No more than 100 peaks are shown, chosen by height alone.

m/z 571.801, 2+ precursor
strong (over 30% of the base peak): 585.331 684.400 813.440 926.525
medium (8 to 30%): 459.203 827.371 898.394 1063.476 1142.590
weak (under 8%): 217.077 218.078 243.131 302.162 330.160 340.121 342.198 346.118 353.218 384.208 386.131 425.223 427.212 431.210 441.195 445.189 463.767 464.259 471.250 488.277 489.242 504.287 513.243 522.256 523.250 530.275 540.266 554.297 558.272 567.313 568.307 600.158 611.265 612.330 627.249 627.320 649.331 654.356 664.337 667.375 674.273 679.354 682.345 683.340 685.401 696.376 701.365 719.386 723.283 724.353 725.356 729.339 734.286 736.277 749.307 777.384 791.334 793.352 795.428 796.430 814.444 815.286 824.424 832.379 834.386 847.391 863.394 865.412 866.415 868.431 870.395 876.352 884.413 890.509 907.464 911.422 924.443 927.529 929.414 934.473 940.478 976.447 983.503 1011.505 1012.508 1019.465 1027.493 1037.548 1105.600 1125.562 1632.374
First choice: SEIEVPREAL
Probability correct: 0.99
Formula: C49H83N13O18 | Calculated monoisotopic mass: 1141.5979 Da | Bonds covered: 7 of 9 | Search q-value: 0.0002 | Neutral mass: 1141.587 Da
Peak assignments:
mz,ion
813.44,y7
585.33,y5
926.53,y8
684.40,y6
459.20,b4
1142.59,p
795.43,y7-H2O
330.16,b3
685.40,y6 M+1
568.31,y5-NH3
558.27,b5
217.08,b2
814.44,y7 M+1
431.21,a4
540.27,b5-H2O
488.28,y4
530.28,a5
243.13,internal EI
441.20,b4-H2O
567.31,y5-H2O
1011.51,b9
471.25,y4-NH3
1012.51,b9 M+1
927.53,y8 M+1
463.77,y8^2
667.38,y6-NH3
1037.55,y9-H2O
342.20,internal IEV
940.48,b8
796.43,y7-H2O M+1
983.50,a9
218.08,b2 M+1

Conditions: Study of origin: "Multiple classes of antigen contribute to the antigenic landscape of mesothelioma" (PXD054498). The sample was obtained from Homo sapiens. Digestion enzyme: none used. Instrument used: Bruker Daltonics timsTOF series.